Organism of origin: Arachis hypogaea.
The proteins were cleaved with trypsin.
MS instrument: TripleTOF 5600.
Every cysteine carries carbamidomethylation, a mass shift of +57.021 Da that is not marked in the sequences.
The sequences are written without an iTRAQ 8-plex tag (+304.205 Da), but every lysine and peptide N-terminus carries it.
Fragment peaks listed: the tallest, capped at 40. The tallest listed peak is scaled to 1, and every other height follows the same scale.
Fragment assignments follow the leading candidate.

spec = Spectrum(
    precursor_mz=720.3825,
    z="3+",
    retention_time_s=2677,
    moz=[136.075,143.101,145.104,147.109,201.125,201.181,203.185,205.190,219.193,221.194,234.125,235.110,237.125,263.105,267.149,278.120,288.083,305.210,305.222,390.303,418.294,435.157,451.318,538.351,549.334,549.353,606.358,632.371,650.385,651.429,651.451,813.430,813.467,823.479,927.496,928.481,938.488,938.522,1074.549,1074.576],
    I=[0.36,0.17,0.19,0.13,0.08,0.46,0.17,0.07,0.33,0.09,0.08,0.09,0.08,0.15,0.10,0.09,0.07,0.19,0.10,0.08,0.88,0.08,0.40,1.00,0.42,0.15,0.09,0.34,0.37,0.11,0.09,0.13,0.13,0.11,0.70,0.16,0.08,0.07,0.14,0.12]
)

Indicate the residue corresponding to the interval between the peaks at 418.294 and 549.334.
Delta = 131.040; match: methionine (M) (residue mass 131.040).

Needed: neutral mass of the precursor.
(m/z − 1.00728) × 3 = 2158.126 Da.

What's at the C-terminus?
The residue is lysine (K).

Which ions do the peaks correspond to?
m/z 451.32: y1 +K
m/z 538.35: y2 +S
m/z 651.43: y3 +I
m/z 823.48: y5 +GD
m/z 938.52: y6 +D
m/z 418.29: b1 +L
m/z 549.33: b2 +M
m/z 650.39: b3 +T
m/z 927.50: b5 +YN
m/z 1074.55: b6 +F
m/z 632.37: b3-H2O
m/z 390.30: a1
m/z 288.08: internal-DGD
m/z 136.08: Y immonium
m/z 305.21: whole tag

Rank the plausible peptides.
LMTYNFFDGDISK 99%